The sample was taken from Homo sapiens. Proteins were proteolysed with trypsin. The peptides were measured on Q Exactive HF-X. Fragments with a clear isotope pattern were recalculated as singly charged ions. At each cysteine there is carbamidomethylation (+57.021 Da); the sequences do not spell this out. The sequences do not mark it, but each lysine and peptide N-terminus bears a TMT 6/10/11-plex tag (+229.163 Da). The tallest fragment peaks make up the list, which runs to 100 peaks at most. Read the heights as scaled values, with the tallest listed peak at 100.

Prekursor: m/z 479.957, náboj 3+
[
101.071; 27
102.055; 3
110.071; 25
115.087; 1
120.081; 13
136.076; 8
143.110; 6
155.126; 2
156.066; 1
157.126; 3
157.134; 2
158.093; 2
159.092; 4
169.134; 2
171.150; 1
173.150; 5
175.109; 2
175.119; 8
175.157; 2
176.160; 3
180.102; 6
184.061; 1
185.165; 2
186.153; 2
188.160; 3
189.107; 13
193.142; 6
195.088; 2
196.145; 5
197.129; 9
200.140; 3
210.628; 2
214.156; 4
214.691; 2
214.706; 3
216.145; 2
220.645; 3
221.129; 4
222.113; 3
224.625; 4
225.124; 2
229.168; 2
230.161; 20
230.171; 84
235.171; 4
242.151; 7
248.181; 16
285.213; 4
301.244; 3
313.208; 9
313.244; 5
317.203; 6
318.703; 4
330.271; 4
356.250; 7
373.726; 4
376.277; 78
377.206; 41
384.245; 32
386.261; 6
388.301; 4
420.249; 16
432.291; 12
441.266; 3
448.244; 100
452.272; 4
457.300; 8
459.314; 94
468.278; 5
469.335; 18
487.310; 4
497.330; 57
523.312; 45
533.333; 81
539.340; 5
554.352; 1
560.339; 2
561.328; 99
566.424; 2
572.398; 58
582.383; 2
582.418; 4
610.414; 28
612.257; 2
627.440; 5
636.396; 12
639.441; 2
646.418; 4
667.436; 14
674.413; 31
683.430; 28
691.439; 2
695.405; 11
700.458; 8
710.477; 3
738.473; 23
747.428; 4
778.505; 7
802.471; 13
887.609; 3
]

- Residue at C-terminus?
  Lysine, written K.

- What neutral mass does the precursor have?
  In daltons, 1436.849, from (m/z − 1.00728) × 3.

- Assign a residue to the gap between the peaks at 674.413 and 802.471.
  The spacing comes out at 128.058. That corresponds to glutamine (Q), residue mass 128.059.

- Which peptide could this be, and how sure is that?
  M[+15.9949]AILQIM[+15.9949]K, 0.99

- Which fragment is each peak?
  {"101.071": "Imm-Q", "230.171": "tag ion", "318.703": "y3 2+", "376.277": "y1", "377.206": "b1", "384.245": "b2-CH4SO", "420.249": "a2", "448.244": "b2", "459.314": "y2-CH4SO", "497.330": "b3-CH4SO", "523.312": "y2", "533.333": "a3", "561.328": "b3", "572.398": "y3-CH4SO", "610.414": "b4-CH4SO", "636.396": "y3", "646.418": "a4", "674.413": "b4", "700.458": "y4-CH4SO", "738.473": "b5-CH4SO", "747.428": "y4-NH3", "802.471": "b5"}

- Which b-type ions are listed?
  b1, b2, b3, b4 and b5.

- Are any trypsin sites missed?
  Missed sites: 0.

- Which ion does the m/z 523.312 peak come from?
  The peak at m/z 523.312 is the ion y2, which here means the last 2 residues (MK), charge 1+.